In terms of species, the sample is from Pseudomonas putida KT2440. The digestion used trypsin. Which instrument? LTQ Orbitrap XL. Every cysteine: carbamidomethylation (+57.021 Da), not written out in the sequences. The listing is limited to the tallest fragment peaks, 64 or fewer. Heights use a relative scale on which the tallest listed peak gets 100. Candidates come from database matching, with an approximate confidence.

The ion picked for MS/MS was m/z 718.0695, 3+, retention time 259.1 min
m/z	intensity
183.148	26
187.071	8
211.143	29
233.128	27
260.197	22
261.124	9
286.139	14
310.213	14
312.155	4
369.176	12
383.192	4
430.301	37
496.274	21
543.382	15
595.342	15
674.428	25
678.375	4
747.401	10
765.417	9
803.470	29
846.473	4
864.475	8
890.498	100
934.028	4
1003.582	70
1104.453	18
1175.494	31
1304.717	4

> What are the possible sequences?
ADVPIVGPVDSVLSEMLGILK
Confidence in the match: 0.99

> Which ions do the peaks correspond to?
260.197 y2+; 430.301 y4+; 543.382 y5+; 674.428 y6+; 803.470 y7+; 890.498 y8+; 1003.582 y9+; 1304.717 y12+; 934.028 y18++; 187.071 b2+; 286.139 b3+; 383.192 b4+; 496.274 b5+; 595.342 b6+; 183.148 PI-CO internal; 211.143 PI internal; 310.213 VPI internal; 312.155 DVP internal; 369.176 GPVD internal